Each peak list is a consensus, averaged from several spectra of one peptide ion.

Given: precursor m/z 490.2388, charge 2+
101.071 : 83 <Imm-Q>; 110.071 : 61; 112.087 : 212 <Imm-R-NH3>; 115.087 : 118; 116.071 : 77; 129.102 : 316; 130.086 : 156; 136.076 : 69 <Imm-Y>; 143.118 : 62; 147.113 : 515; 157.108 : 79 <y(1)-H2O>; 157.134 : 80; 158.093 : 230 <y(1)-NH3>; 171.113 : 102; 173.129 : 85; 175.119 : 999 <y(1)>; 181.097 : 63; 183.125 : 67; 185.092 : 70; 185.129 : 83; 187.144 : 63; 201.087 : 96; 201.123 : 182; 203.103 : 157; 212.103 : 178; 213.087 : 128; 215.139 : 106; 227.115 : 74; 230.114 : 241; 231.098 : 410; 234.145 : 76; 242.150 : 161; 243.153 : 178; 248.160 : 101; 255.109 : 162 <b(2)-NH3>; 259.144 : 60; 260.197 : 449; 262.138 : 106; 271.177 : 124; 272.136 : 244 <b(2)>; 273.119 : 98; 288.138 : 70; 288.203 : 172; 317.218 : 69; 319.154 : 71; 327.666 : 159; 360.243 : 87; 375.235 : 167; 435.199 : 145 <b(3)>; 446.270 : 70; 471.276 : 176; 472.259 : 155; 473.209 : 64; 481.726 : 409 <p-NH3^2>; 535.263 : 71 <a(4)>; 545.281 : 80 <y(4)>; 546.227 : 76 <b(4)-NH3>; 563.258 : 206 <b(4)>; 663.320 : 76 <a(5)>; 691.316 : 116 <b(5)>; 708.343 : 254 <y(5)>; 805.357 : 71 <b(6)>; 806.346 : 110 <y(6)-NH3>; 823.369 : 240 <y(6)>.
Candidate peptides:
- RDYQQNR: 99%
PTMs: none
Calculated mass: 978.4631 Da
Matched intensity: 39%
Cleavages seen: 6 of 6
Order not shown by the fragments: none

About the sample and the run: Sample origin: Escherichia coli. Fragmentation was done with HCD.